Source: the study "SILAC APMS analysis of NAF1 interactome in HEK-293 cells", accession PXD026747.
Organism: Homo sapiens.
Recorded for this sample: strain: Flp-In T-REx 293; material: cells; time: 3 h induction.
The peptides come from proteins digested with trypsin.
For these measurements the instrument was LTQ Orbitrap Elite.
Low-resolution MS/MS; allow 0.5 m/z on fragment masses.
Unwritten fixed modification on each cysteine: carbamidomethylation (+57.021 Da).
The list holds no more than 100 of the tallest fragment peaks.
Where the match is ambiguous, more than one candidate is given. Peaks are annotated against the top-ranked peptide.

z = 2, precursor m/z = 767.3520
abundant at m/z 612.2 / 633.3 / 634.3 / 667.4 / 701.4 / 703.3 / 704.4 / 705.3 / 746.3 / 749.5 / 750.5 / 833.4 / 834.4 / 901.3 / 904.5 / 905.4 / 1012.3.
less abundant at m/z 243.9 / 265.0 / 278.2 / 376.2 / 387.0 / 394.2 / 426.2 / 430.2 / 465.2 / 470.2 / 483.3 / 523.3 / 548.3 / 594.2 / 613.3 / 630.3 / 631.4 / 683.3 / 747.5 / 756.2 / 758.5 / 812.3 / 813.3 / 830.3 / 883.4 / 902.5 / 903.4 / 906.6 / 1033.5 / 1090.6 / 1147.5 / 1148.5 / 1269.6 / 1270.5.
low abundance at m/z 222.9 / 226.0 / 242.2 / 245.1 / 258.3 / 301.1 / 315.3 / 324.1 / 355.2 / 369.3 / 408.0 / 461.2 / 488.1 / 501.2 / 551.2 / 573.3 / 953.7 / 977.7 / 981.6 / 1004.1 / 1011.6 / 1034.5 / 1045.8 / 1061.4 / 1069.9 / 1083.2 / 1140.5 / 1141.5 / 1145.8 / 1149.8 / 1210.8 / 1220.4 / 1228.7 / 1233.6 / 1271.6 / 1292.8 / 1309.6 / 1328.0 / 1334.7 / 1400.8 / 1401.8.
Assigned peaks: 265.0: y3 | 376.2: y4-H2O | 387.0: b4 | 394.2: y4 | 426.2: b5-H2O | 465.2: y5 | 483.3: b6-H2O | 501.2: b6 | 612.2: b7-H2O | 613.3: b7-H2O M+1 | 630.3: b7 | 631.4: b7 M+1 | 633.3: y7 | 634.3: y7 M+1 | 667.4: y15++ | 683.3: b8-H2O | 704.4: y8 | 705.3: y8 M+1 | 758.5: p-H2O++ | 812.3: b9-H2O | 813.3: b9-H2O M+1 | 830.3: b9 | 833.4: y9 | 834.4: y9 M+1 | 883.4: b10-H2O | 901.3: b10 | 902.5: b10 M+1 | 904.5: y10 | 905.4: y10 M+1 | 1033.5: y11 | 1034.5: y11 M+1 | 1090.6: y12 | 1140.5: b13 | 1141.5: b13 M+1 | 1147.5: y13 | 1148.5: y13 M+1 | 1269.6: b14
Proposed sequence: EAGEGGEAEAPAAEGGK[Label:2H(4)]
Estimated confidence: very high, 99%
Formula: C61H92[2H]4N18O28
Explained intensity: 65%
Bond coverage: 11 of 16
From protein: Myristoylated alanine-rich C-kinase substrate (MARCKS, P29966)
Protein positions: 177-193